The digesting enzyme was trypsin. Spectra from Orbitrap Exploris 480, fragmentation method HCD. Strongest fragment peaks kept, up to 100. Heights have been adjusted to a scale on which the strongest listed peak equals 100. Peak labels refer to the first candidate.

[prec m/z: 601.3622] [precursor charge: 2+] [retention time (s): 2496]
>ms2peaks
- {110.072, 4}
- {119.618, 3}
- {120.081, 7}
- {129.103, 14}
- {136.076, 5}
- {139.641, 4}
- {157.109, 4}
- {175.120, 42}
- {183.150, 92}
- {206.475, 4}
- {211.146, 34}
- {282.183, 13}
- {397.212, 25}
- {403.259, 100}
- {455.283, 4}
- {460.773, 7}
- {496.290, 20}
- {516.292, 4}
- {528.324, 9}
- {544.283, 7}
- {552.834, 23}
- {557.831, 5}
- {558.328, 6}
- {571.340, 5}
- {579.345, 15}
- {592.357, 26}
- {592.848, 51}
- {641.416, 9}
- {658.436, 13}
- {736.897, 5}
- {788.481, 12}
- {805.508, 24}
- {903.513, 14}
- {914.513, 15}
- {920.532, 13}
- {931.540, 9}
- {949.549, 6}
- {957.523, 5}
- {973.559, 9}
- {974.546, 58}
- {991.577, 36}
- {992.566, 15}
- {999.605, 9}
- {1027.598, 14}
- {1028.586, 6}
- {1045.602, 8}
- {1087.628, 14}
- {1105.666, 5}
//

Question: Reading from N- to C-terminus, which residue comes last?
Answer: Arginine (R).

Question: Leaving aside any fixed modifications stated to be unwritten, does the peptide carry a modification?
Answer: No modification to report.

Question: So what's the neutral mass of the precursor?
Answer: Neutral mass: 1200.710 Da; formula: (m/z − 1.00728) × 2.

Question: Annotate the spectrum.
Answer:
120.081	Imm-F
157.109	y1-18
175.120	y1
183.150	a2
211.146	b2
282.183	b3
397.212	b4
403.259	y6^2+
460.773	y7^2+
496.290	y8^2+
528.324	y4-17
544.283	b5
552.834	y9^2+
592.357	parent-18^2+
592.848	parent-17^2+
641.416	y5-17
658.436	y5
788.481	y6-17
805.508	y6
903.513	y7-17
914.513	b8
920.532	y7
973.559	y8-18
974.546	y8-17
991.577	y8
999.605	a9
1027.598	b9
1087.628	y9-17

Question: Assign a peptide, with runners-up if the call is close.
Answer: PIADFLTRIR 99%

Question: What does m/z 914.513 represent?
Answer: m/z 914.513 = b8; the first 8 residues (PIADFLTR), charge 1+.

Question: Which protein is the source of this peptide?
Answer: Small ribosomal subunit protein uS8 (rpsH, A0A8S0Y202), residues 6 to 15.

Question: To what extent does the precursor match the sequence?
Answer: m/z (calc) = 601.3562; error = +9.9 ppm.